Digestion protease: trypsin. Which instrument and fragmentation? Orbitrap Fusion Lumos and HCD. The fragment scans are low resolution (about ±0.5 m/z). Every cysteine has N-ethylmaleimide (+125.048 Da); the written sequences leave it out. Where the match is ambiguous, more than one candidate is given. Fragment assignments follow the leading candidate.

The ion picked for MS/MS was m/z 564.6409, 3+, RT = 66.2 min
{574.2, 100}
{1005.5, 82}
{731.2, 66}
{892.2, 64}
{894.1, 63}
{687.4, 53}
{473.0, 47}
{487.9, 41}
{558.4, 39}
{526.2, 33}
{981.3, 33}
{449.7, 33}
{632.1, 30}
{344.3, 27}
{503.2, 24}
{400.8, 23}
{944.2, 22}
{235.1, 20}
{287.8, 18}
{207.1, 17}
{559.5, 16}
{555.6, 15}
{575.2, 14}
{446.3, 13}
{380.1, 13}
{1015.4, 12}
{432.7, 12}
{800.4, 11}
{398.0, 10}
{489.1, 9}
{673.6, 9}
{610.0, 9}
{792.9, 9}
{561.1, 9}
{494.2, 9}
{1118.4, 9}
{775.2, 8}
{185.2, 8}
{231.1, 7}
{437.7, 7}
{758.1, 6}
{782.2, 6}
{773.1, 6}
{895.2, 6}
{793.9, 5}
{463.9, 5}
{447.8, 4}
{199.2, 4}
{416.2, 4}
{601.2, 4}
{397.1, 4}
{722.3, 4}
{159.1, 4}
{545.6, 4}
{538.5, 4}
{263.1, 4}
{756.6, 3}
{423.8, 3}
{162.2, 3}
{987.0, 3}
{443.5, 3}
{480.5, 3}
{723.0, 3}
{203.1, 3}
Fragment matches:
  416.2 y3 +LRK
  473.0 y4 +G
  574.2 y5 +T
  287.8 y5²⁺
  687.4 y6 +I
  344.3 y6²⁺
  800.4 y7 +L
  400.8 y7²⁺
  673.6 y12²⁺
  449.7 y12³⁺
  731.2 y13²⁺ +N(+0.98)
  487.9 y13³⁺
  526.2 y14³⁺ +D
  231.1 b2 +DD
  397.1 b7²⁺
  892.2 b8 +V
  1005.5 b9 +L
  503.2 b9²⁺
  1118.4 b10 +I
  610.0 b11²⁺ +T
  775.2 b7-H2O
  437.7 b8-H2O²⁺
  601.2 b11-H2O²⁺
  203.1 a2
  494.2 y9²⁺ or b9-H2O²⁺
  575.2 y5+i
Interpretation: DDN(+0.98)GRFSVLITGLRK
Confidence: good, 90%
Chemical formula: C73H122N22O24 | Precursor mass error: +0.4 ppm | Bond coverage: 9 of 14 | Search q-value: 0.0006 | Residues whose order the peaks leave open: G4-S7, L13-K15